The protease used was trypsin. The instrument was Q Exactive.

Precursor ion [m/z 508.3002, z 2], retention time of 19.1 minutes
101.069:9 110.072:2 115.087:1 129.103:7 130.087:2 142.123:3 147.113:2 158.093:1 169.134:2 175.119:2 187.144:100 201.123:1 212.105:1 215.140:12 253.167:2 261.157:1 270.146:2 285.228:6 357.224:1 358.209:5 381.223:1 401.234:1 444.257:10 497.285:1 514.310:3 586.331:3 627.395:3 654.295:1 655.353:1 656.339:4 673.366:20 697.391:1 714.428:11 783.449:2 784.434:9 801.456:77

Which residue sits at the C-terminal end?
Residue: lysine (K).

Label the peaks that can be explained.
147.11 is y1 +K, 261.16 is y2 +N, 358.21 is y3 +P, 514.31 is y4 +R, 627.40 is y5 +I, 714.43 is y6 +S, 801.46 is y7 +S, 401.23 is y7++, 215.14 is b2 +TL, 129.10 is y1-H2O, 130.09 is y1-NH3, 497.29 is y4-NH3, 783.45 is y7-H2O, 784.43 is y7-NH3, 187.14 is a2, 201.12 is internal-LS, 212.11 is internal-PN, 357.22 is internal-SIR, 444.26 is internal-SSIR

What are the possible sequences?
1) TLSSIRPNK	0.99

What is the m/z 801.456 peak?
m/z 801.456 is due to y7, that is, the last 7 residues (SSIRPNK), charge 1+.

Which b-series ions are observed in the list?
b2.